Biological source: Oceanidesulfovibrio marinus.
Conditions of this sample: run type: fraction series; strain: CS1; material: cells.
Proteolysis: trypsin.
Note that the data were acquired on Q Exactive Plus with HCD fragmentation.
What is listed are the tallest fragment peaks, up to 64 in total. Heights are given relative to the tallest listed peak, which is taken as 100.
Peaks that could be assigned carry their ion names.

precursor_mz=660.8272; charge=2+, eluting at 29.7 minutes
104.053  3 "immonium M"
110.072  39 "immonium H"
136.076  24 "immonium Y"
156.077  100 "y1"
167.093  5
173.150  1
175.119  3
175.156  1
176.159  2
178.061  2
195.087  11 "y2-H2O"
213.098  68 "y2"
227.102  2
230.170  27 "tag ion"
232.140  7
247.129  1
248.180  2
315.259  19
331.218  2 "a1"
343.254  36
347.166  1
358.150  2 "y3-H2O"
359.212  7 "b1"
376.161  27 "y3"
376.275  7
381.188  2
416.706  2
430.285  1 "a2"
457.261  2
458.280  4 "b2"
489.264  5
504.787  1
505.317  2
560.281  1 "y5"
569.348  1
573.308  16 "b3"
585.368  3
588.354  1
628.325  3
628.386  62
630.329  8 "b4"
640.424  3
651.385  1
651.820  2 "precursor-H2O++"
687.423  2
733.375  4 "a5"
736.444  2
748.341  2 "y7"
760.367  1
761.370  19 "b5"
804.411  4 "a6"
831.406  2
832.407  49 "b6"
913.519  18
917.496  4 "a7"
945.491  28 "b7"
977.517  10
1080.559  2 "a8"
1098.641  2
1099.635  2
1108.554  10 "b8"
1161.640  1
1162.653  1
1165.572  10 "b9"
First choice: [TMT6plex]-EVDGMAIYGH
How sure: very strong, 99%
Runners-up: -
Modifications: a TMT 6/10/11-plex tag on the N-terminus | Theoretical neutral mass: 1319.6383 Da | Backbone bonds with an ion: 9 of 9 | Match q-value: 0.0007 | Measured neutral mass: 1319.640 Da | Specificity: one end was not made by the enzyme